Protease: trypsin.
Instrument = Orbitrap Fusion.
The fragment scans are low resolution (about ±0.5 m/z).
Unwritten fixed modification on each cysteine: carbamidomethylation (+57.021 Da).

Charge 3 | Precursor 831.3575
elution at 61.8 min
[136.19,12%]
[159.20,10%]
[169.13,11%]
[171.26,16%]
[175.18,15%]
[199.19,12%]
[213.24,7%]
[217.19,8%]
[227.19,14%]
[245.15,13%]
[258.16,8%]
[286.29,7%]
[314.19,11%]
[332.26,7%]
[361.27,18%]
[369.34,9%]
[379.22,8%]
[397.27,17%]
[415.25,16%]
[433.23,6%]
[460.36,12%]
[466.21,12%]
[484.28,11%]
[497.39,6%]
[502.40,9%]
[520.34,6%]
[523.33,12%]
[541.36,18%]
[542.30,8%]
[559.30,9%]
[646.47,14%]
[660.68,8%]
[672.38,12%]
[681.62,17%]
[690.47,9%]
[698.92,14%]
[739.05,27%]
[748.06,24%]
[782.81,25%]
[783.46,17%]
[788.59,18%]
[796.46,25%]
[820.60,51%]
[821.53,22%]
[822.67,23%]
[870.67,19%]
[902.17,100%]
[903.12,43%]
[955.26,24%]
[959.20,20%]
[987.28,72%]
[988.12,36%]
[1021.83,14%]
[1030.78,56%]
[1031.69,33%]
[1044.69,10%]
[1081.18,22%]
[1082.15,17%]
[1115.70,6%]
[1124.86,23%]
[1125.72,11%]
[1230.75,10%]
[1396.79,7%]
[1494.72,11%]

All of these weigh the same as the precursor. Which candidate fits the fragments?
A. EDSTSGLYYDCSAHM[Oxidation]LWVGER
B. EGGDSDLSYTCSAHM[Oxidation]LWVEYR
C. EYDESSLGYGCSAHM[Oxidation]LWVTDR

Answer: A (EDSTSGLYYDCSAHM[Oxidation]LWVGER). The b and y ions that match come to 17 for A, 5 for B and 3 for C.

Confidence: 99%
Ion assignments:
136.19	imm(Y)
159.20	imm(W)
175.18	y1
227.19	b2-H2O
245.15	b2
286.29	y2-H2O
314.19	b3-H2O
332.26	b3
361.27	y3
415.25	b4-H2O
433.23	b4
460.36	y4
520.34	b5
559.30	b6-H2O
646.47	y5 or b11++
672.38	b7-H2O or y11-H2O++
681.62	y11++ or y17-H2O+++
739.05	y12++
788.59	y20+++
820.60	y13++
902.17	y14++
987.28	y16++
1030.78	y17++
1081.18	y18++
1115.70	y19-H2O++
1124.86	y19++